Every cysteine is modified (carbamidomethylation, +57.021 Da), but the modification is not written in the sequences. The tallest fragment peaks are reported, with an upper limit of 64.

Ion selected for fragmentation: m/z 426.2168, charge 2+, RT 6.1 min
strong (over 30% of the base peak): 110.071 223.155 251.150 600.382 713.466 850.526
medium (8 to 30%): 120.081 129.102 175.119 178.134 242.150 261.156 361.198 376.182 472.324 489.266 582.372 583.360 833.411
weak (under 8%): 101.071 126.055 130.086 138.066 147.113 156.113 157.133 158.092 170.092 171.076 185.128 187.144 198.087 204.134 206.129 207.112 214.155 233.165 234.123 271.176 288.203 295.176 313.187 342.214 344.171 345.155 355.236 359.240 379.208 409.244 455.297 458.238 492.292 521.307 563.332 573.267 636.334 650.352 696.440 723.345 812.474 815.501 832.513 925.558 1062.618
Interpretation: QSFLDGGK
Posterior probability: 0.99
Chemical formula: C37H58N10O13
Error: +0.7 ppm
Intensity explained: 17%
Bonds covered: 6 of 7
Order taken from the database: Q1-S2
Annotated peaks:
y3	261.156
y4	376.182
imm. F	120.081
y5	489.266
y1-H2O	129.102
y6	636.334
y1-NH3	130.086
y1	147.113
b5-H2O	573.267
b2-H2O	198.087
y2	204.134
b3-H2O	345.155
a1	101.071
b4-H2O	458.238

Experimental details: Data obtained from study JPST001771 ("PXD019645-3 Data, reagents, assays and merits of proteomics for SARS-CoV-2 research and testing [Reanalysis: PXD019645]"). Experimental condition: material: cells. Proteins were digested with trypsin. The mass spectrometer used for acquisition was Orbitrap Fusion Lumos.